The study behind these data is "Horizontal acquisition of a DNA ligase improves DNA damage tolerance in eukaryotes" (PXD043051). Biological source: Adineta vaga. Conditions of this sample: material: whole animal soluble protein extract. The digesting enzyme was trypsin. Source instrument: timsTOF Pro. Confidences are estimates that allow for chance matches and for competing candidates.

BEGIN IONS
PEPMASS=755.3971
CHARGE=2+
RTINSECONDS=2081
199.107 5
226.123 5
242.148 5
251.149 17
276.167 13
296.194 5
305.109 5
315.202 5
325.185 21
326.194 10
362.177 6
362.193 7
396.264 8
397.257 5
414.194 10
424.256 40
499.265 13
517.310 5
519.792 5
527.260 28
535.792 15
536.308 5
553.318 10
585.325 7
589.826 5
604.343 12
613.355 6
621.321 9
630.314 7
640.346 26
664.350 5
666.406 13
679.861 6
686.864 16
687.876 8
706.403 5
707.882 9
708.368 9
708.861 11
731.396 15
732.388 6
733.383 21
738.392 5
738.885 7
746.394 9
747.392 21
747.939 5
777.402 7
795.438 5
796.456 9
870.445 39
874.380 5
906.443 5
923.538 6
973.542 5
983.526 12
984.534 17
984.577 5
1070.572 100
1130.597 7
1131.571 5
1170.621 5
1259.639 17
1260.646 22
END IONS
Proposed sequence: HLEFLHESQITR
Est. probability: 99%
Mods: none | Calculated mass: 1508.7736 Da | Matched intensity: 39% | Backbone bonds with an ion: 9 of 11 | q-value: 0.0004 | Stretches of unproven order: Q9-I10, T11-R12
Peaks accounted for: 276.167 -> y(2), 517.310 -> y(4), 604.343 -> y(5), 733.383 -> y(6), 870.445 -> y(7), 983.526 -> y(8), 1130.597 -> y(9), 1259.639 -> y(10), 630.314 -> y(10)++, 686.864 -> y(11)++, 251.149 -> b(2), 527.260 -> b(4), 640.346 -> b(5), 777.402 -> b(6), 906.443 -> b(7), 621.321 -> y(10)-H2O++, 362.177 -> b(3)-H2O, 499.265 -> a(4), 746.394 -> parent-H2O++, 1260.646 -> y(10) isotope